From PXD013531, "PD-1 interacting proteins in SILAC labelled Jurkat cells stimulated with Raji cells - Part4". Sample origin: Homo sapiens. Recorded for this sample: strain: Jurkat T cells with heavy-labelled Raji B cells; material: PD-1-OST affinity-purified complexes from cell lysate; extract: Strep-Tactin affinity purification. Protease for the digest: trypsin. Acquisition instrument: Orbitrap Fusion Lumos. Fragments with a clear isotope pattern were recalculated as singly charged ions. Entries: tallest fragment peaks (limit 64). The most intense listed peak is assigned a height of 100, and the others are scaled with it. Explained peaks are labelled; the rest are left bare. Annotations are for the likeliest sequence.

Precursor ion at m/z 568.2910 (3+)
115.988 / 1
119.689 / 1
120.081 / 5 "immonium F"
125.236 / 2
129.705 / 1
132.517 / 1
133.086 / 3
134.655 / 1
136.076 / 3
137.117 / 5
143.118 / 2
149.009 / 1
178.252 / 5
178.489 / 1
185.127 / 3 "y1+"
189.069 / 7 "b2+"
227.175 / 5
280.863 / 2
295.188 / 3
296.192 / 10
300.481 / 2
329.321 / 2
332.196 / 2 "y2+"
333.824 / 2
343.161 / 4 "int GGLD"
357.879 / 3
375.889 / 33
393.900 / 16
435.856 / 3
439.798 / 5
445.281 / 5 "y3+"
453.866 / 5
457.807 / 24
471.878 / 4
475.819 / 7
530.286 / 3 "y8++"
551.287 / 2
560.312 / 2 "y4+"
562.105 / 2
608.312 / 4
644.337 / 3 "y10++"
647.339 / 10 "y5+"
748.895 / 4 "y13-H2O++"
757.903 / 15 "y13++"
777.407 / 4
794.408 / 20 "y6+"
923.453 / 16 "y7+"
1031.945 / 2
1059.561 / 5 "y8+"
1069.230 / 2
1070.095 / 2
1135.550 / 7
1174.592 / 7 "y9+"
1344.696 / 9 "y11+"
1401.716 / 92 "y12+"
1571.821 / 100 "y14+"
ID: MGIGGLDK[Label:13C(6)15N(2)]EFSDIFR[Label:13C(6)15N(4)], 0.99
Mods: a heavy SILAC label on K8 and a heavy SILAC label on R15
Calculated mass: 1701.8515 Da
Precursor mass error: -0.2 ppm
Intensity explained: 64%
Source protein: Vesicle-fusing ATPase (NSF, P46459)
Residues: 218-232
Species: Homo sapiens